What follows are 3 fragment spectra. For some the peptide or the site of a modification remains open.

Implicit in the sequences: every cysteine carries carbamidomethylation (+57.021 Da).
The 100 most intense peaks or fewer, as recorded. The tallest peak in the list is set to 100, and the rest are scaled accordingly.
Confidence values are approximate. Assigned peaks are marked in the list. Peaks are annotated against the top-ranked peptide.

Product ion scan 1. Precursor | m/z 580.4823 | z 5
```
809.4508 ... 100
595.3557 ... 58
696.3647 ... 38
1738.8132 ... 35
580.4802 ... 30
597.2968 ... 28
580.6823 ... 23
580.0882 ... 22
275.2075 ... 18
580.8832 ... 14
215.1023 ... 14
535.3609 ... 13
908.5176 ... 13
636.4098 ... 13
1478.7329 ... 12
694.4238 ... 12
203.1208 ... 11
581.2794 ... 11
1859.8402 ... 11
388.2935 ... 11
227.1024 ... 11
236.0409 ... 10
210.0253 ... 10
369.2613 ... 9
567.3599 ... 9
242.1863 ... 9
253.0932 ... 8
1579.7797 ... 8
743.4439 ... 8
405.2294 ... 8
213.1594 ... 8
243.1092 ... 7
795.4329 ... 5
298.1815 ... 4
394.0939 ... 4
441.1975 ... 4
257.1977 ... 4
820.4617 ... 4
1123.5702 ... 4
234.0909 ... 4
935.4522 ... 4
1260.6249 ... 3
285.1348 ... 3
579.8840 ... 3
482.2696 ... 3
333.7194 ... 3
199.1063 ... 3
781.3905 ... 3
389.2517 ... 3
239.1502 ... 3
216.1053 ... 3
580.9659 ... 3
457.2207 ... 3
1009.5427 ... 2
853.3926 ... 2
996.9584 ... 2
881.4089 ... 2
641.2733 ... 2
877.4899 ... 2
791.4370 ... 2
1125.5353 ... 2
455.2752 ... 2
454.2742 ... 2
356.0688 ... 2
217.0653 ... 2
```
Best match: not identified

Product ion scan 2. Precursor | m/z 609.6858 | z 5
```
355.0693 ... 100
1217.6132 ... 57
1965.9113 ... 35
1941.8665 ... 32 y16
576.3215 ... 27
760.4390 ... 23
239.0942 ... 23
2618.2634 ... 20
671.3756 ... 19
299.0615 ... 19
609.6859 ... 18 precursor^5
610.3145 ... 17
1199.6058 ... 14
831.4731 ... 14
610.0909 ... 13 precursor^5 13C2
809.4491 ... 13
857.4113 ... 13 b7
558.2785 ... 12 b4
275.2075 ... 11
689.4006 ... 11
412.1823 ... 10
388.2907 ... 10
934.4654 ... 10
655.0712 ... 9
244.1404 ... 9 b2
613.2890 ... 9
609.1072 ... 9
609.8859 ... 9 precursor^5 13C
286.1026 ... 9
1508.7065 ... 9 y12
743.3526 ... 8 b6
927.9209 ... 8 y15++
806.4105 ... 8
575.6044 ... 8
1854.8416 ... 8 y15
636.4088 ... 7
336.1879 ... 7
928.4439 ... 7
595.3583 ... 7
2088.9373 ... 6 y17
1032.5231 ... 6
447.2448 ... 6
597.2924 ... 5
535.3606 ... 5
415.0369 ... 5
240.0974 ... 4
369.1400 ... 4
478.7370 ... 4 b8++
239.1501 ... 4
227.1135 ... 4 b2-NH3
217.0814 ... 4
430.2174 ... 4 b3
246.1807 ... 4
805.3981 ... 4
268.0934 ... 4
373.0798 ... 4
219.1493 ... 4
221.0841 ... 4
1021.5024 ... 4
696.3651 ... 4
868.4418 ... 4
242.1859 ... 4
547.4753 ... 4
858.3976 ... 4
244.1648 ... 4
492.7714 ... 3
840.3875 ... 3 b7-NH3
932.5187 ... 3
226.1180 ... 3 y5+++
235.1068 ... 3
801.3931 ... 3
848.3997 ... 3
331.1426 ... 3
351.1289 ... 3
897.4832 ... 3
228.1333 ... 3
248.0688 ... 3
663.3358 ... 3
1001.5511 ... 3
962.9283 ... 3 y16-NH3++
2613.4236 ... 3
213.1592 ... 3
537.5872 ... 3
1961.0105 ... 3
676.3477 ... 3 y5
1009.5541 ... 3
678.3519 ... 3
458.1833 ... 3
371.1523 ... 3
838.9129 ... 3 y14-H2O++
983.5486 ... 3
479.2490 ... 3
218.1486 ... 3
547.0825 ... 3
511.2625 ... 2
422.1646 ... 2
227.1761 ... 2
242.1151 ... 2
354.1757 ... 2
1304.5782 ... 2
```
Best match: SRWQQGNVFSCSVMHEALHNHYTQK
P(correct): 0.90
Molecular formula: C131H194N42O39S2 | Error: -0.1 ppm | Cleavages seen: 10 of 24 | Residues whose order the peaks leave open: S1-R2, Q5-G6, C11-V13, M14-N20, H21-K25

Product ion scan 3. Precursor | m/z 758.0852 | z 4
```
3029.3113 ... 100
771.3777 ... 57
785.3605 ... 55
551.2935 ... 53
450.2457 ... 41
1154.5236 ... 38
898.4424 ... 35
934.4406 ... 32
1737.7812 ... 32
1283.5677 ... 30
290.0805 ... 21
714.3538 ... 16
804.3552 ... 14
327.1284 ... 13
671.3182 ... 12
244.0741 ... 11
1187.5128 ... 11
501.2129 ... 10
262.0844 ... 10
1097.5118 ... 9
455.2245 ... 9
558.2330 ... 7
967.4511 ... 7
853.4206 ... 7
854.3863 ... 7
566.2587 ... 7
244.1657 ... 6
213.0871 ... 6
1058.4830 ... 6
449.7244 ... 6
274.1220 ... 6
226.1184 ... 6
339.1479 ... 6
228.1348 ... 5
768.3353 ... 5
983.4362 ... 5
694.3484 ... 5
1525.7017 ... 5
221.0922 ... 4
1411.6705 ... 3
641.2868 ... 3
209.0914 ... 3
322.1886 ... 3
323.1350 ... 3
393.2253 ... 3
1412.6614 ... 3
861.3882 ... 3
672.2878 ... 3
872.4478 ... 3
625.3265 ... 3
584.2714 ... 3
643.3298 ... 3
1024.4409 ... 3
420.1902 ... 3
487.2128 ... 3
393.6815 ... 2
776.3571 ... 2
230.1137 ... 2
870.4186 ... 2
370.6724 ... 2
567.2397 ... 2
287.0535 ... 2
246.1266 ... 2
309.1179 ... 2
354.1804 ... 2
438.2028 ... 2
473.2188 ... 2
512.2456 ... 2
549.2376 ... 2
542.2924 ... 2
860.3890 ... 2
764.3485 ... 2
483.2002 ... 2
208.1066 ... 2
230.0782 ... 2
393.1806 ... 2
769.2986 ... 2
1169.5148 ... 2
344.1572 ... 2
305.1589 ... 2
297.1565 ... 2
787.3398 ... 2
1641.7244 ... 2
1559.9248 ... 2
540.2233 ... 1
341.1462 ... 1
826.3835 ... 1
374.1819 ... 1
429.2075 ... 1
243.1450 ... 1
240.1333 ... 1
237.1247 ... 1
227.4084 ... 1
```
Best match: not identified

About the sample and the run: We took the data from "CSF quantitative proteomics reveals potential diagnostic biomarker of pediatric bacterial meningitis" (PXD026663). Sample: Homo sapiens. Enzymatic digestion was performed using trypsin. Mass spectrometer: Q Exactive. Charge deconvolution was applied to those fragments whose charge was readable.